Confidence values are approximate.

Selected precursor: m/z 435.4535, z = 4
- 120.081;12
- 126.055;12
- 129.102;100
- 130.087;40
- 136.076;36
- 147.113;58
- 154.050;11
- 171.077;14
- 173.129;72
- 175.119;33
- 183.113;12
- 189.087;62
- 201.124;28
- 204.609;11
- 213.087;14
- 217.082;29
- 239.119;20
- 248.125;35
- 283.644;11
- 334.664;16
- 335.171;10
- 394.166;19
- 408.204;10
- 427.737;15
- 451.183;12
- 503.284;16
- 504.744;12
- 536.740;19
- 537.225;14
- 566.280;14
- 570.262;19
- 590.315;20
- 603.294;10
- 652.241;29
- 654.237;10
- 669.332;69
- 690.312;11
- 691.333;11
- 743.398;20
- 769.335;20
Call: RHNSATPDEQTHM(+15.99)AK
Chance of being right: 90%
Chemical formula: C69H111N25O26S; Calculated mass: 1737.7853 Da; Share of listed intensity explained: 36%; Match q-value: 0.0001
Matched peaks: y1-H2O (129.10); y1 (147.11); y1-NH3 (130.09); b4^2 (248.13); y2-NH3 (201.12); b4-H2O^2 (239.12); y9^2 (536.74); b5 (566.28); y9-CH4SO^2 (504.74); b5^2 (283.64); b3^2 (204.61); y5 (603.29)

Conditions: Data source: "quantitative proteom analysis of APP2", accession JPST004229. The origin of the sample is Arabidopsis thaliana. The study examines how Rubisco large subunit (RbcL) in Arabidopsis is processed at its N-terminus by chloroplast aminopeptidases (MetAP1C, AMPP2) and the acetyltransferase GNAT7. It asks how disrupting this pathway affects Rubisco assembly, stimulation and stability. This dataset is a quantitative proteome analysis related to AMPP2. The peptides result from digestion with trypsin. The spectra come from Orbitrap Exploris 480, and fragmentation was by HCD.